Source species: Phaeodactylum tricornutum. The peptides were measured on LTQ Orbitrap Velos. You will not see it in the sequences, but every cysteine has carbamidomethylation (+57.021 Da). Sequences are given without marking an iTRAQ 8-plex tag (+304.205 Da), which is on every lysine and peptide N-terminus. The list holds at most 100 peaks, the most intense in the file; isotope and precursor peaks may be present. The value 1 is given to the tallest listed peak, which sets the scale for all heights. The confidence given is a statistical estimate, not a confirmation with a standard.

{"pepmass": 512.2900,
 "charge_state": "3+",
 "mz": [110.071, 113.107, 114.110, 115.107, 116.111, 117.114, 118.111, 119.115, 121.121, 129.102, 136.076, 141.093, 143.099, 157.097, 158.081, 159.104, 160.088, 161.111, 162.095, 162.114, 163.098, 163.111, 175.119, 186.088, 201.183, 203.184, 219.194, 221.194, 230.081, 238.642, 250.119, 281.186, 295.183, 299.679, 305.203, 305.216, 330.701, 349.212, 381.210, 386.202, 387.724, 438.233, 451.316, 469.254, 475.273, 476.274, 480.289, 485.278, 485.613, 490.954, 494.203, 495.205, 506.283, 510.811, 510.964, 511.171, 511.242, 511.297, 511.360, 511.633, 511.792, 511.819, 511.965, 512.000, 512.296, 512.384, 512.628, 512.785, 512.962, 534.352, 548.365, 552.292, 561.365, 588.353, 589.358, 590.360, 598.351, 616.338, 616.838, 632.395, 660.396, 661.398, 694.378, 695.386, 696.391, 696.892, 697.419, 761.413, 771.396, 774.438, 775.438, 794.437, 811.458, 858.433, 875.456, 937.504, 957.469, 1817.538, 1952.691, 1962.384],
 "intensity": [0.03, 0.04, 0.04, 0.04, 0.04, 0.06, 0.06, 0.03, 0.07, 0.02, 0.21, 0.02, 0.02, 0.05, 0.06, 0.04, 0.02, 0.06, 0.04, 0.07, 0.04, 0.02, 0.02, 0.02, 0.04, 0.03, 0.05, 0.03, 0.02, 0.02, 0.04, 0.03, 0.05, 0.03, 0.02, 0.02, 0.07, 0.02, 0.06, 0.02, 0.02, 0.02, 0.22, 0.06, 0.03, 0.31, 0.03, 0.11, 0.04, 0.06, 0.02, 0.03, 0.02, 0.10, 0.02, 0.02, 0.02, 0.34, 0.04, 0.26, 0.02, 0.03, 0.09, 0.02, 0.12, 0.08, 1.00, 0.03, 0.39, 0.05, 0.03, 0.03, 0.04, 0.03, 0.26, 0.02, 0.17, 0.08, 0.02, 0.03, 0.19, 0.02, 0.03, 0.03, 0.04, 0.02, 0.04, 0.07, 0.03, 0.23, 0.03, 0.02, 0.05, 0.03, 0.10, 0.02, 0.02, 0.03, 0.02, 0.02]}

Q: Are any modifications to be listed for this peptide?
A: Yes. Present: oxidation on M7.

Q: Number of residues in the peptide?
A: 8 residues.

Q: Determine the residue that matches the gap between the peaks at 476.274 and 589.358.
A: Subtraction gives 113.084, which matches the residue mass of leucine or isoleucine (L/I) (113.084).

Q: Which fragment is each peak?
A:
* 451.316 = y1 +K
* 598.351 = y2 +M[+15.9949]
* 299.679 = y2^2
* 761.413 = y3 +Y
* 381.210 = y3^2
* 875.456 = y4 +N
* 438.233 = y4^2
* 476.274 = b2 +GN
* 589.358 = b3 +I
* 660.396 = b4 +A
* 774.438 = b5 +N
* 937.504 = b6 +Y
* 534.352 = y2-64
* 697.419 = y3-64
* 349.212 = y3-64^2
* 811.458 = y4-64
* 858.433 = y4-17
* 561.365 = a3
* 632.395 = a4
* 490.954 = p-64^3
* 506.283 = p-18^3
* 186.088 = int. AN
* 136.076 = imm. Y
* 305.216 = cleaved tag
* 113.107 = reporter
* 114.110 = reporter
* 115.107 = reporter
* 116.111 = reporter
* 117.114 = reporter
* 118.111 = reporter
* 119.115 = reporter
* 121.121 = reporter
* 590.360 = b3+i
* 661.398 = b4+i
* 775.438 = b5+i

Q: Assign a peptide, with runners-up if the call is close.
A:
#1 GNIANYM[+15.9949]K [99%]

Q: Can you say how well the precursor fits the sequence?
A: Compared with the calculated m/z (512.2884), the error amounts to +3.1 ppm.

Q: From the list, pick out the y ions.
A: y1, y2, y3 and y4.

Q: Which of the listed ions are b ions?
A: b2, b3, b4, b5 and b6.

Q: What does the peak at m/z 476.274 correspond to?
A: m/z 476.274 = b2; the first 2 residues (GN), charge 1+.